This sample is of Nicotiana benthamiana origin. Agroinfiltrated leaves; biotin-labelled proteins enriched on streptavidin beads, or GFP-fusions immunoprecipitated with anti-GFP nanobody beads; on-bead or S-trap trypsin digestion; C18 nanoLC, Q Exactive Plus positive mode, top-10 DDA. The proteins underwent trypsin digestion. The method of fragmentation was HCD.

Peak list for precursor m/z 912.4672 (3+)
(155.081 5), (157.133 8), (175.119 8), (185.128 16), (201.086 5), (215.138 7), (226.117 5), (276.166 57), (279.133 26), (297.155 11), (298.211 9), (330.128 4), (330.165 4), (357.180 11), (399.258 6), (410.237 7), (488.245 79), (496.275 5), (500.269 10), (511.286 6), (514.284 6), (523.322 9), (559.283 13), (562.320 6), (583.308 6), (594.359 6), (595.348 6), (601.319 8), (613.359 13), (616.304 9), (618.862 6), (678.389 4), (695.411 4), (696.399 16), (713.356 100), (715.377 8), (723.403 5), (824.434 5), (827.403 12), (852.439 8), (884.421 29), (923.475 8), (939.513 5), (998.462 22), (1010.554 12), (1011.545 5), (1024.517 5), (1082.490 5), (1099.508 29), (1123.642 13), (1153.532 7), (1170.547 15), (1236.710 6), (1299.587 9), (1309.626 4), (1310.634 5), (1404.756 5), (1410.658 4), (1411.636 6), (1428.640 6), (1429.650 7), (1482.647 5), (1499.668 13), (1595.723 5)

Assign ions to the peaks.
internal PG = 155.081; a2 = 157.133; y1 = 175.119; b2 = 185.128; internal AE = 201.086; internal LT = 215.138; internal PGA = 226.117; y2 = 276.166; internal PAQ = 297.155; b3 = 298.211; internal AEE = 330.128; internal LTD = 330.165; y7^2 = 357.180; b4 = 399.258; internal PAQL = 410.237; y4 = 488.245; b5-H2O = 496.275; b5 = 514.284; internal PAQLL = 523.322; y5 = 559.283; internal PAQLLA = 594.359; b6-H2O = 595.348; b6 = 613.359; y6 = 616.304; b7-H2O = 696.399; y7 = 713.356; y8 = 827.403; y9 = 884.421; y10 = 998.462; b10 = 1010.554; y11-NH3 = 1082.490; y11 = 1099.508; b11 = 1123.642; y12-NH3 = 1153.532; y12 = 1170.547; b12 = 1236.710; y13 = 1299.587; y14 = 1428.640; y14 iso1 = 1429.650; y15-NH3 = 1482.647; y15 = 1499.668; y16-NH3 = 1595.723

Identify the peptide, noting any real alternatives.
LALTDVTPAQLLAEEATNGNPGAPDTR
Match confidence: near certain
Competing matches: none in contention

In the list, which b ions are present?
b2, b3, b4, b5, b6, b10, b11 and b12.

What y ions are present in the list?
y1, y2, y4, y5, y6, y7, y8, y9, y10, y11, y12, y13, y14 and y15.

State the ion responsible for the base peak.
It is y7 at m/z 713.356: the last 7 residues (PGAPDTR), charge 1+.